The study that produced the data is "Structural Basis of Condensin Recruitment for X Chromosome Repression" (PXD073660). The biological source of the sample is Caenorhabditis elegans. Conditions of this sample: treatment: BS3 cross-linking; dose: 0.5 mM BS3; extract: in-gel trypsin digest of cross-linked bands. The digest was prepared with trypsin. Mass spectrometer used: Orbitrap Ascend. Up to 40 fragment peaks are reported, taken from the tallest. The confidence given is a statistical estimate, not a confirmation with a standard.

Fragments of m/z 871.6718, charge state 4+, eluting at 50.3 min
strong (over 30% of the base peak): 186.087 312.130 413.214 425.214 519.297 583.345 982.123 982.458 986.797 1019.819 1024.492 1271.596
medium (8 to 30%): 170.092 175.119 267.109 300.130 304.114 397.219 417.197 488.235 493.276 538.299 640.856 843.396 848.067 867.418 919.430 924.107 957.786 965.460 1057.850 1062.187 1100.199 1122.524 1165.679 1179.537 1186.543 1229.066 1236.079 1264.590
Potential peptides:
- NANLISTDIAVDNDVNM(ox)E(me)EDDKPGPSRPATVR, probability 0.15
- NANLISTDIAVDNDVNM(ox)EE(me)DDKPGPSRPATVR, probability 0.15
Precursor neutral mass: 3482.658 Da
Assignments for the first candidate: 986.797 y27+++ | 413.214 b4 | 1024.492 y28+++ | 186.087 b2 | 583.345 y11++ | 519.297 y10++ | 1271.596 y23++ | 300.130 b3 | 1186.543 y21++ | 304.114 int. STD | 640.856 y12++ | 1236.079 y22++ | 417.197 int. ISTD | 1165.679 y11 | 957.786 y26+++ | 1100.199 y30+++ | 848.067 y23+++ | 867.418 parent-NH3++++ | 924.107 y25+++ | 1062.187 y29+++ | 175.119 y1